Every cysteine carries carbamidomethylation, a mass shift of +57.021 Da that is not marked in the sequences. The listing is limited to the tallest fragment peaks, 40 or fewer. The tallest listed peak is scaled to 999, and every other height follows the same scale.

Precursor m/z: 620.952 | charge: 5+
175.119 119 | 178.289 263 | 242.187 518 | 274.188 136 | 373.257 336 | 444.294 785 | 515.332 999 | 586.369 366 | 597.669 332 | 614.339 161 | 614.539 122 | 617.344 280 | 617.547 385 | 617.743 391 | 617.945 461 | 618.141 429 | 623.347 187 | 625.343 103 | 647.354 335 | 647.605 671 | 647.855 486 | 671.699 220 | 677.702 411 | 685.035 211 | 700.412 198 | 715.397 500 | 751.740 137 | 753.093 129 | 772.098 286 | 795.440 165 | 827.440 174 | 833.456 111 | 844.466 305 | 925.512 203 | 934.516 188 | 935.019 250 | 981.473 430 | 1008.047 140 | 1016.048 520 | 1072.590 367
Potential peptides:
1) IPAHMIIIASHRPDITTYLLGSNAAAVVR (prob. 90%)
PTMs: none
Molecular formula: C139H230N40O38S
Theoretical neutral mass: 3099.7015 Da
Matched intensity: 63%
Backbone bonds with an ion: 12 of 28
Protein: Universal stress protein F (uspF, P0A4P7)
Protein positions: 106-134
Peak labels: y1 = 175.12, y2 = 274.19, y3 = 373.26, y4 = 444.29, y5 = 515.33, y6 = 586.37, p-NH3(5+) = 617.55, p-NH3(5+)+i = 617.74, p-NH3(5+)+2i = 617.95, p-NH3(5+)+3i = 618.14, b17(3+) = 623.35, b18(3+) = 677.70, y7 = 700.41, b19(3+) = 715.40, b20(3+) = 753.09, b21(3+) = 772.10, y9-NH3 = 827.44, y9 = 844.47, b17-H2O(2+) = 925.51, b17(2+) = 934.52, b17(2+)+i = 935.02, b18(2+) = 1016.05, b19(2+) = 1072.59

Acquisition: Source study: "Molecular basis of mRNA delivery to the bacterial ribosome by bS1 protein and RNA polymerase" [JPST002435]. The sample under study is from Escherichia coli. Recorded for this sample: fraction: peptide SEC fraction 6. For digestion, trypsin was used. Instrument: Orbitrap Fusion Lumos; fragmentation: HCD.